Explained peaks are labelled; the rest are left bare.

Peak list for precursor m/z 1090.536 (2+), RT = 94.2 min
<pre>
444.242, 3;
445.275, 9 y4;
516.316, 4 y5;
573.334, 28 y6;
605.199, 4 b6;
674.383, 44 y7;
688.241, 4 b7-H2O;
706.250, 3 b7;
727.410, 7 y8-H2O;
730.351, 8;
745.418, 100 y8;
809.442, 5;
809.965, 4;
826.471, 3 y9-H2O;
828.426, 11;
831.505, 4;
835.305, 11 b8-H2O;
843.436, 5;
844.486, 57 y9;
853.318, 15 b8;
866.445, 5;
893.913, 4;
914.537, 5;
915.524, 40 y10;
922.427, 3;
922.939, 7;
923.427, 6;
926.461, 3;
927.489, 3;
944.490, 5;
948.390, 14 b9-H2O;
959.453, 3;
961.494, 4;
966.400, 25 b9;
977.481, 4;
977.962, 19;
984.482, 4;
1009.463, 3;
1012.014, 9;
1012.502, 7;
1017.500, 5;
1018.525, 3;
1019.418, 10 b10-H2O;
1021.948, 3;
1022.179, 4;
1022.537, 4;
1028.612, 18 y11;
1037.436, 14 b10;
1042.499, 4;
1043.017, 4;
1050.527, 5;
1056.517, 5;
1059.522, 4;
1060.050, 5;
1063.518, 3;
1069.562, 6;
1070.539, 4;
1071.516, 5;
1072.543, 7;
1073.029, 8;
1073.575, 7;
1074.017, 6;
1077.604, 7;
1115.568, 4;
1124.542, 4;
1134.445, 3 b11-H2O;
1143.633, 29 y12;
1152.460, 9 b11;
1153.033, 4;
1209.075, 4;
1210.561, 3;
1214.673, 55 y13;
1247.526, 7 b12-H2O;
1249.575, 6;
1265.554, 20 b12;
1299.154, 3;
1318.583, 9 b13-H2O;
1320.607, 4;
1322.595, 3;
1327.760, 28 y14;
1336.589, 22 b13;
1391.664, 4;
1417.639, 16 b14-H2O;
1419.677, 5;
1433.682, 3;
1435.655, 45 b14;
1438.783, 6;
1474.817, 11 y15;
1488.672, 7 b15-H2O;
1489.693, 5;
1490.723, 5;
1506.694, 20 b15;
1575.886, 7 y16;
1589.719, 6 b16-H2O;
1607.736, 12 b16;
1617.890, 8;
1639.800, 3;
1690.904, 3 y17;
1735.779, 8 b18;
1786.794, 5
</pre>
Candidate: SGESEDTFIADLAVATGAGQIK 99%
Molecular formula: C93H150N24O36
Cleavages seen: 14 of 21

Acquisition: The protease here was trypsin. Run on LTQ Orbitrap Velos, fragmented with CID.